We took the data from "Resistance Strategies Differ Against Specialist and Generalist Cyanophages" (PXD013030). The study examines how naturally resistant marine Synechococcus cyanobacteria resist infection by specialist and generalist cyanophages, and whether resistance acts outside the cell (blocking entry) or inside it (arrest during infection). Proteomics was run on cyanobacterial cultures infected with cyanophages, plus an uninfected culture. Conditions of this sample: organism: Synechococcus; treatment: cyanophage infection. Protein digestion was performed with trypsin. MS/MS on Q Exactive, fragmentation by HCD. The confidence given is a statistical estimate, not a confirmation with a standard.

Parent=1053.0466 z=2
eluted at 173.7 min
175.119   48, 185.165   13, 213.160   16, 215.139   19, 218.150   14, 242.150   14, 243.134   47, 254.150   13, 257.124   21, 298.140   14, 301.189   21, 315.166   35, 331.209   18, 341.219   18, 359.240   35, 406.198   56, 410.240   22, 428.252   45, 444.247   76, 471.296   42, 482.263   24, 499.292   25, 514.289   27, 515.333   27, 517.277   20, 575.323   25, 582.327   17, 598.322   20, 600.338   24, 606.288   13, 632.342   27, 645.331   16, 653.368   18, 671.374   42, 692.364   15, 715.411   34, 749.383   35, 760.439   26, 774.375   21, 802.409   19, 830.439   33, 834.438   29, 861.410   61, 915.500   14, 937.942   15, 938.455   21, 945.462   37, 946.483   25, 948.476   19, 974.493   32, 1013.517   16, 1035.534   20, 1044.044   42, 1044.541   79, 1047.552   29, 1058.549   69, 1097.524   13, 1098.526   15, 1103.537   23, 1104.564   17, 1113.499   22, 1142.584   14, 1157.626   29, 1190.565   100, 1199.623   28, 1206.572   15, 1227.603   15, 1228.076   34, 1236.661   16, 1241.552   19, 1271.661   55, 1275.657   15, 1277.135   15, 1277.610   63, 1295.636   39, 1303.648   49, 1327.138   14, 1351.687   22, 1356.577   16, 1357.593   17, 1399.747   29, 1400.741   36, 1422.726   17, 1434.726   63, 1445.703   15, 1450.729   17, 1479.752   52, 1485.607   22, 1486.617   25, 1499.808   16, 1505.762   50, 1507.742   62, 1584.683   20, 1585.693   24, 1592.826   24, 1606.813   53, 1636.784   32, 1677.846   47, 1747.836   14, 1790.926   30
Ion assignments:
175.119 y1
298.140 b2-NH3
315.166 b2
341.219 int. GVAL
359.240 y3
410.240 b3-H2O
428.252 b3
471.296 a4
482.263 b4-NH3
499.292 b4
515.333 y5
582.327 b5-H2O
600.338 b5
653.368 b6-H2O
671.374 b6
715.411 y7
830.439 y8
834.438 b7
945.462 y9
948.476 b8
1044.044 parent-H2O²⁺
1044.541 parent-NH3²⁺
1047.552 b9
1058.549 y10
1157.626 y11
1271.661 y12
1275.657 b11
1434.726 y13
1505.762 y14
1606.813 y15
1677.846 y16
1790.926 y17
Peptide matches:
#1 [+57.0215]-KEIATAYNVLDDAEGVALR | 0.50
#2 K[+57.0215]EIATAYNVLDDAEGVALR | 0.20
#3 KE[+57.0215]IATAYNVLDDAEGVALR | 0.05
#4 none of these | 0.25
Neutral mass: 2104.079 Da